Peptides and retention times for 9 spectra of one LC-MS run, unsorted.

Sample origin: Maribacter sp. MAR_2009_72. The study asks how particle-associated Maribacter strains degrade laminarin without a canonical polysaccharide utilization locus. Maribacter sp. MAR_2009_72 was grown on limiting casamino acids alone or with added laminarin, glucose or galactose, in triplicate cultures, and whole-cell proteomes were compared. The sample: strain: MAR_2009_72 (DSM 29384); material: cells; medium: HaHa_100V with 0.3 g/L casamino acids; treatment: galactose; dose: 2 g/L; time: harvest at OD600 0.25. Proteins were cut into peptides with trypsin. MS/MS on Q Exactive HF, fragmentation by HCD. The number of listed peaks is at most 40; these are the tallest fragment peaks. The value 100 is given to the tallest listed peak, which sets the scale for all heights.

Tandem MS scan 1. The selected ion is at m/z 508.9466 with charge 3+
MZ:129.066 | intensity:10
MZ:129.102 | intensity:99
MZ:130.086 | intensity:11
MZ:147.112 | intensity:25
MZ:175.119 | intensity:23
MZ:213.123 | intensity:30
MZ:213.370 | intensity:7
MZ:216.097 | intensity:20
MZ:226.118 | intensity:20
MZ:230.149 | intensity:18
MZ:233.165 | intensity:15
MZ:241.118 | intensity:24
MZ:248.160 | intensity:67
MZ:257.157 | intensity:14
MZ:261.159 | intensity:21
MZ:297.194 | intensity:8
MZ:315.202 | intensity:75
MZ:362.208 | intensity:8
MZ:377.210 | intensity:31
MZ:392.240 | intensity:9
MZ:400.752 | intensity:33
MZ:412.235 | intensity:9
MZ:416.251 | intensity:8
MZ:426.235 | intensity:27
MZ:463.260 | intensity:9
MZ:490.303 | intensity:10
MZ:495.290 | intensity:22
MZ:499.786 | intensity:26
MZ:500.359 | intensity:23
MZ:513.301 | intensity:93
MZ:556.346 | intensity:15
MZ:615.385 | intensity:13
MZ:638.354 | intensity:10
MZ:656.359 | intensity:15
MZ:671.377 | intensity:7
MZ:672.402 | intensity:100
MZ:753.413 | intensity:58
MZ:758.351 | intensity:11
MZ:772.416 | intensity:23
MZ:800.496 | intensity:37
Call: KKEAVDTPE(me)PTPAK
Confidence: 0.90
Peak identities:
ion	m/z
b2++	129.102
y5	513.301
y3	315.202
y7	753.413
y7++	377.210
int PE(me)-CO	213.123
b8-H2O++	426.235
y1	147.112
int PE(me)	241.118
b7	772.416
y5-H2O	495.290
y6	656.359
b5	556.346
y5++	257.157
y1-NH3	130.086
y6-H2O	638.354
y3-H2O	297.194
y4	416.251
b6	671.377
RT (min): 17.2

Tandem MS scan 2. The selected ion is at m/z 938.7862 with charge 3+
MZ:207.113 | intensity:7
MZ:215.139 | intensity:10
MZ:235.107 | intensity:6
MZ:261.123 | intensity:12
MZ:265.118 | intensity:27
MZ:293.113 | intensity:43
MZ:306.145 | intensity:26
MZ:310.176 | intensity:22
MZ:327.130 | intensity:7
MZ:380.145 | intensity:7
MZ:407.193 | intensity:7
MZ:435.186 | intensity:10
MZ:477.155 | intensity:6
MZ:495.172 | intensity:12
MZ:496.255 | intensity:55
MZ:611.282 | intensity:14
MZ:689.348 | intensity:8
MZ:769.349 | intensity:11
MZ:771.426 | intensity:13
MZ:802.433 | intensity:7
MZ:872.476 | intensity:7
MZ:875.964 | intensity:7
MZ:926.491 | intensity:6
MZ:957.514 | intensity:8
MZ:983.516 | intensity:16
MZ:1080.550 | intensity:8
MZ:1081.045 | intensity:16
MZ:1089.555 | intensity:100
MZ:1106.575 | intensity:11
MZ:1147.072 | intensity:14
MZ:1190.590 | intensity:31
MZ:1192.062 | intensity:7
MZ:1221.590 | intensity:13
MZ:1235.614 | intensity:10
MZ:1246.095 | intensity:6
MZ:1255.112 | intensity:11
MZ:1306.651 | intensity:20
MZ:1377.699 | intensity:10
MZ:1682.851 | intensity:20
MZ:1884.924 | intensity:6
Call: AAYESDPDNTFLIRPNLQGTN(deam)WYK
Confidence: 0.98
Peak identities:
ion	m/z
y18++	1089.555
y3	496.255
int YE	293.113
y20++	1190.590
int YE-CO	265.118
b3	306.145
y2	310.176
y16++	983.516
y18-NH3++	1081.045
y4	611.282
y19++	1147.072
y10	1221.590
int YESD	495.172
y21++	1255.112
y6	769.349
y11	1377.699
b4	435.186
y11++	689.348
y18-H2O++	1080.550
a4	407.193
y14++	875.964
int YES	380.145
y13++	802.433
int PDN	327.130
int AY-CO	207.113
y21-H2O++	1246.095
y15++	926.491
int AY	235.107
RT (min): 69.0

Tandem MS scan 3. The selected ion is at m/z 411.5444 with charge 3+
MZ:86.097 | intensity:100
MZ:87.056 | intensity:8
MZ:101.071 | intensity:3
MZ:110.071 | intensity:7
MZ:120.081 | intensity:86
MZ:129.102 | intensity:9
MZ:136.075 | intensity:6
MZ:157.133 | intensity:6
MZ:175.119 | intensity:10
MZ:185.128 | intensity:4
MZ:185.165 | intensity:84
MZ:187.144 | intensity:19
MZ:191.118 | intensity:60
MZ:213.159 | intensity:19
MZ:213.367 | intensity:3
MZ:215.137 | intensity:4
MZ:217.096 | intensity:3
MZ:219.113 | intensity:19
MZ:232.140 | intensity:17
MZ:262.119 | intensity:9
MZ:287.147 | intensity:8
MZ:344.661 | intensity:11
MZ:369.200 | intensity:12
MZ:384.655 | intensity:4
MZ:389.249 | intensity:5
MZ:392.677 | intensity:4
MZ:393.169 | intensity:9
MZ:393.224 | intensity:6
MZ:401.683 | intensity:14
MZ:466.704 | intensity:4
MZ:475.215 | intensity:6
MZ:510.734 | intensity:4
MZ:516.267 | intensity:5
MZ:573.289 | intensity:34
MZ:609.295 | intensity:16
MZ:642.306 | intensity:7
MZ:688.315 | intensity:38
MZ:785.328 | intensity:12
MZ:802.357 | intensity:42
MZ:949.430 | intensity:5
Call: VIAFNN(deam)GFHGR
Confidence: 0.99
Peak identities:
ion	m/z
immonium L/I	86.097
immonium F	120.081
a2	185.165
int AF-CO	191.118
y7	802.357
y6	688.315
y5	573.289
int AF	219.113
b2	213.159
y2	232.140
y7++	401.683
y3	369.200
y7-NH3	785.328
y6++	344.661
y1	175.119
y7-NH3++	393.169
int FN	262.119
immonium N	87.056
y5++	287.147
immonium H	110.071
int IA-CO	157.133
y8++	475.215
y4	516.267
y8	949.430
y8-NH3++	466.704
int IA	185.128
y9++	510.734
RT (min): 40.4

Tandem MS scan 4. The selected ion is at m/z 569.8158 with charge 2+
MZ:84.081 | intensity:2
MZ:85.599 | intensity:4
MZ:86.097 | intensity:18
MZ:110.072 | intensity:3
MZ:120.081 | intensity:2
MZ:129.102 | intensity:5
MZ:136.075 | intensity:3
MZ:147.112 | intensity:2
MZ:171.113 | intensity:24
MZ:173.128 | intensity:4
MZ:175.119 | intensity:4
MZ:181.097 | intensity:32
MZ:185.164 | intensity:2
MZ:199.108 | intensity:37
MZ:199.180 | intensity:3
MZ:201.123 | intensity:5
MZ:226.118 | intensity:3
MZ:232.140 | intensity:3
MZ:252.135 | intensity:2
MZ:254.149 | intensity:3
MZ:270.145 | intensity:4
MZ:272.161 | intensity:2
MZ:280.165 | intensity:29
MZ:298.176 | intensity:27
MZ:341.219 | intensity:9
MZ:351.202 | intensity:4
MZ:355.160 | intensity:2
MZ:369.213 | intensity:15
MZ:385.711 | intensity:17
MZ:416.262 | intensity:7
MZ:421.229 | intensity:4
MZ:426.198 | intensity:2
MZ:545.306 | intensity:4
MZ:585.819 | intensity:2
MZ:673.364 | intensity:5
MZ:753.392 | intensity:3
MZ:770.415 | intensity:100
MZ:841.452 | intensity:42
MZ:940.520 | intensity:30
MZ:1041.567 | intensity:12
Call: PTVAPQEALGR
Confidence: 0.99
Peak identities:
ion	m/z
y7	770.415
y8	841.452
b2	199.108
b2-H2O	181.097
y9	940.520
b3-H2O	280.165
b3	298.176
a2	171.113
immonium L/I	86.097
y7++	385.711
b4	369.213
y10	1041.567
a4	341.219
y4	416.262
y6	673.364
int TV	201.123
y5	545.306
y1	175.119
y8++	421.229
int TV-CO	173.128
b4-H2O	351.202
int PQ	226.118
y7-NH3	753.392
int TVA-H2O	254.149
y2	232.140
int APQE	426.198
int PQE	355.160
int TVA	272.161
RT (min): 48.4

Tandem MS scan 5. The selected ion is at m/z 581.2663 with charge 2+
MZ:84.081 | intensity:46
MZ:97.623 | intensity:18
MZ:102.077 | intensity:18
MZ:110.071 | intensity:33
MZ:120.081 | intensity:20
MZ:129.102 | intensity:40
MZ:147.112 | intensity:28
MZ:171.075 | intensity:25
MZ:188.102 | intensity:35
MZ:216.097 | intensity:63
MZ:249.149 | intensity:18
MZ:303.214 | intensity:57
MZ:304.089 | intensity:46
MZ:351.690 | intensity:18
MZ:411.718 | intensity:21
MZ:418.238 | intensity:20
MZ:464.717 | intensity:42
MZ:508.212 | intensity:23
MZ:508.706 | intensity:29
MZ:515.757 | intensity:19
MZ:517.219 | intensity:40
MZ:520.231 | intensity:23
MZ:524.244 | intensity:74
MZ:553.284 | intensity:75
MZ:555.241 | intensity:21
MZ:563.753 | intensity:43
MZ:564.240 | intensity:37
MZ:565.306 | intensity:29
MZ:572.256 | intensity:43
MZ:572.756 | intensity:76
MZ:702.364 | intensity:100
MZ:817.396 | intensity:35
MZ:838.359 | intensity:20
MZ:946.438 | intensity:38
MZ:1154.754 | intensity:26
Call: NTEDHFDRK
Confidence: 0.99
Peak identities:
ion	m/z
y5	702.364
parent-NH3++	572.756
y8++	524.244
b2	216.097
y2	303.214
immonium K-NH3	84.081
parent-H2O++	572.256
y7-H2O++	464.717
y1-H2O	129.102
y7	946.438
y6	817.396
a2	188.102
immonium H	110.071
y4	565.306
y1	147.112
b8++	508.212
immonium F	120.081
y3	418.238
y5++	351.690
RT (min): 17.6

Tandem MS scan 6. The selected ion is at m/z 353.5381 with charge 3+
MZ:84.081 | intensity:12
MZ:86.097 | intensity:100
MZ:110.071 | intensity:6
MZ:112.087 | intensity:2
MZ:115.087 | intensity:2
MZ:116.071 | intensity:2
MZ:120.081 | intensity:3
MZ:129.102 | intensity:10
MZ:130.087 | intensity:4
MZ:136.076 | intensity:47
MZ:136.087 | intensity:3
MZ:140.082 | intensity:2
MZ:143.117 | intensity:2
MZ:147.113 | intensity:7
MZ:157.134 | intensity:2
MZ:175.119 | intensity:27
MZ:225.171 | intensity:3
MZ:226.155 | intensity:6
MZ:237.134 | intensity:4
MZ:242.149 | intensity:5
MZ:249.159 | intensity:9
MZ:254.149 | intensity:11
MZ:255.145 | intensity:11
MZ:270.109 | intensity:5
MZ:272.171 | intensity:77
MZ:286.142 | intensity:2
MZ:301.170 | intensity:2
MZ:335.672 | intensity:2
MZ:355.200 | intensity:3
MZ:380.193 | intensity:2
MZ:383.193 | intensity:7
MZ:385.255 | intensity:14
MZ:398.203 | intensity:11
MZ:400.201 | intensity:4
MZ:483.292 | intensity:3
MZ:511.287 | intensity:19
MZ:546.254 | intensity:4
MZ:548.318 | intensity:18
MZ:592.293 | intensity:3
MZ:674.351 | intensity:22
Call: KPN(deam)GIYIPR
Confidence: 0.98
Peak identities:
ion	m/z
immonium L/I	86.097
y2	272.171
immonium Y	136.076
y1	175.119
b6	674.351
b5	511.287
y4	548.318
y3	385.255
immonium K-NH3	84.081
b4	398.203
y2-NH3	255.145
int PN(deam)GI	383.193
b2	226.155
int PN(deam)G	270.109
int PN(deam)GIY	546.254
a5	483.292
b4-H2O	380.193
immonium R-NH3	112.087
RT (min): 31.0

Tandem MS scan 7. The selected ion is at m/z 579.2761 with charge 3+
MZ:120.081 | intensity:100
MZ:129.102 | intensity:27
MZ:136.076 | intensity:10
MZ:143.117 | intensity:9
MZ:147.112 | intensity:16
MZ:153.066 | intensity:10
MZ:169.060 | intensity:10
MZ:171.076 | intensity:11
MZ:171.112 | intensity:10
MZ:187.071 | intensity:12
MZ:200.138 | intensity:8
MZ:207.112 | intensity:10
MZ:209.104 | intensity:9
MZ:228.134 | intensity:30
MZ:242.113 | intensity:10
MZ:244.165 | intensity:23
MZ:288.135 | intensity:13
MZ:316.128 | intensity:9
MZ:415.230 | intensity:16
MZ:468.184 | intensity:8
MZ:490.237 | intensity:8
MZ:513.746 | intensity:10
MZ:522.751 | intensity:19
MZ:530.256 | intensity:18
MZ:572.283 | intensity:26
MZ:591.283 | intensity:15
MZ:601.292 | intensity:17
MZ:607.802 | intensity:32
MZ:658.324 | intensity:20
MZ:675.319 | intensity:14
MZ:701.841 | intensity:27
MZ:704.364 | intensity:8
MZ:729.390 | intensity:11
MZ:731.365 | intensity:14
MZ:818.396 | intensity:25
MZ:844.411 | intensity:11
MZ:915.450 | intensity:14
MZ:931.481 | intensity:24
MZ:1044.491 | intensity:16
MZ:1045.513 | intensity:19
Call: EGFSTAVEADKAN(deam)GNPK
Confidence: 0.98
Peak identities:
ion	m/z
immonium F	120.081
y12++	607.802
y14++	701.841
y1-H2O	129.102
y11++	572.283
y2	244.165
y13++	658.324
y10++	522.751
y5	530.256
y6	601.292
y10	1044.491
y1	147.112
y4	415.230
y9	915.450
b2	187.071
y7	729.390
y8	844.411
int AV	171.112
b2-H2O	169.060
y10-H2O++	513.746
b3-H2O	316.128
int AV-CO	143.117
int KA	200.138
RT (min): 31.3

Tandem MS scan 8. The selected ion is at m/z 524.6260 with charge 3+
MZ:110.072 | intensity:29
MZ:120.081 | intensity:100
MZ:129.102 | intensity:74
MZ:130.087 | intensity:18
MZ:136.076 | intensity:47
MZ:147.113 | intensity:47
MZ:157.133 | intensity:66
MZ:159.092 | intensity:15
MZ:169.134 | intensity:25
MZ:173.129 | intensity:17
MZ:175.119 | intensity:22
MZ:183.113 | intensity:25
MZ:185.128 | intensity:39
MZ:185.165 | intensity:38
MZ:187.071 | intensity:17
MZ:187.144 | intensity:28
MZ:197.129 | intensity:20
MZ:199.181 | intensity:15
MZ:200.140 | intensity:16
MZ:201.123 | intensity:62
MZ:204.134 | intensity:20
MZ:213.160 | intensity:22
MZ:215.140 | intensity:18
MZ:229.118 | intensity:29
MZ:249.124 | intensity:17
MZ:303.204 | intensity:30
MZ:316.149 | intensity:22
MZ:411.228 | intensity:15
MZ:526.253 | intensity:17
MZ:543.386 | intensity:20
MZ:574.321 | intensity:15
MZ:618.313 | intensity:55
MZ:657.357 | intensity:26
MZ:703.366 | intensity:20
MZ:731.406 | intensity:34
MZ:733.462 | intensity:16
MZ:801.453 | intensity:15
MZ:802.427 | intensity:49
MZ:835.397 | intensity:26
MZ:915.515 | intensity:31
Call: EVSLDILVEN(deam)GVVGK
Confidence: 0.95
Peak identities:
ion	m/z
y1-H2O	129.102
a2	201.123
y8	802.427
y1	147.113
y9	915.515
y3	303.204
b2	229.118
b6	657.357
b3	316.149
y2	204.134
y7	703.366
y1-NH3	130.087
b5-H2O	526.253
b4-H2O	411.228
y6	574.321
RT (min): 74.8

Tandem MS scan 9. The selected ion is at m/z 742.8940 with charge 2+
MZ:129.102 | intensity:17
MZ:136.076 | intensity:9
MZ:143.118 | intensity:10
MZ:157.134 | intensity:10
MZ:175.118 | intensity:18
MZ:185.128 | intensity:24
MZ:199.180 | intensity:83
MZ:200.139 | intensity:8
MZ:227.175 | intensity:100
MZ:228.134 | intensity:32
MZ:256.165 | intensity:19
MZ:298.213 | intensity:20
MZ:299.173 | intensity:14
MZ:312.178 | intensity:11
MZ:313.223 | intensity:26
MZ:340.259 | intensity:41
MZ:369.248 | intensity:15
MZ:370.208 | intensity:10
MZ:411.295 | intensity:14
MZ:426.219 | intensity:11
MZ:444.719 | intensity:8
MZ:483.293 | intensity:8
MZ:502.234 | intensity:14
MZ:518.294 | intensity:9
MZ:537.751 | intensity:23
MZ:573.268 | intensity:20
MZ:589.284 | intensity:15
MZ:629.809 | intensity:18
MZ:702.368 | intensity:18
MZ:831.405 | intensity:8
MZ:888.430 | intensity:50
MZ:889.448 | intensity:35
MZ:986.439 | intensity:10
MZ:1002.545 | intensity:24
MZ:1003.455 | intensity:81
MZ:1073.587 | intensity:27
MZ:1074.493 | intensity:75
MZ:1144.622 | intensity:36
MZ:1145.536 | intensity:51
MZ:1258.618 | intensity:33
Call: LILAAN(deam)GEIYNHR
Confidence: 0.99
Peak identities:
ion	m/z
b2	227.175
a2	199.180
y8	1003.455
y9	1074.493
y10	1145.536
y7	888.430
b3	340.259
y11	1258.618
int LA	185.128
y9++	537.751
y10++	573.268
int ILA	298.213
int LAA	256.165
y11++	629.809
y1	175.118
y5	702.368
y4	589.284
int ILAA	369.248
b4	411.295
y8++	502.234
y3	426.219
y2	312.178
int LA-CO	157.134
y8-NH3	986.439
immonium Y	136.076
y7++	444.719
y6	831.405
RT (min): 44.9